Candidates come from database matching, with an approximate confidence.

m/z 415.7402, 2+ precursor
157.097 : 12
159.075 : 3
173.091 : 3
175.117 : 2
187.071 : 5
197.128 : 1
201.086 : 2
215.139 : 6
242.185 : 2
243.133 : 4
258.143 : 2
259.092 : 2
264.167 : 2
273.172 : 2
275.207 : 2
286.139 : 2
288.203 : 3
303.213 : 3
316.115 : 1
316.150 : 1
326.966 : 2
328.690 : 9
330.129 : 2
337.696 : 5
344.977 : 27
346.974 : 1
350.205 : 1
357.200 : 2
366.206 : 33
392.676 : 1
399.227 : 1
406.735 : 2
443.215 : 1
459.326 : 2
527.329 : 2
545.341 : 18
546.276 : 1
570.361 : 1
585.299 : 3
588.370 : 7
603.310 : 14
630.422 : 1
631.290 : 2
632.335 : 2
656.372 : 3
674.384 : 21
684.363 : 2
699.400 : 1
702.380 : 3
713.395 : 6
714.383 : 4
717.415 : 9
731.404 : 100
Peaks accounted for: {"303.213": "y2", "545.341": "y4", "273.172": "y4(2+)", "674.384": "y5", "337.696": "y5(2+)", "731.404": "y6", "366.206": "y6(2+)", "157.097": "b2", "286.139": "b3", "684.363": "b6", "527.329": "y4-H2O", "264.167": "y4-H2O(2+)", "656.372": "y5-H2O", "328.690": "y5-H2O(2+)", "713.395": "y6-H2O", "714.383": "y6-NH3", "357.200": "y6-H2O(2+)", "258.143": "a3", "406.735": "precursor-H2O(2+)", "159.075": "internal-GE-CO", "187.071": "internal-GE", "215.139": "internal-EL-CO", "243.133": "internal-EL", "259.092": "internal-EE", "316.115": "internal-GEE"}
Ranked matches:
1. VGEELRK - about even
Neutral mass: 829.466 Da

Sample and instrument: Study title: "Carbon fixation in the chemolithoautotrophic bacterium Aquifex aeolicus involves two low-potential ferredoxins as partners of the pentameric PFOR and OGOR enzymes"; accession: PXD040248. Sample origin: Aquifex aeolicus. Recorded for this sample: strain: VF5; material: cells; medium: SME mineral medium with thiosulfate under H2/CO2; time: late exponential phase; extract: total protein extract (5% SDS), S-Trap digestion. The protein sample was treated with trypsin for digestion. Recorded with HCD fragmentation (instrument: Q Exactive).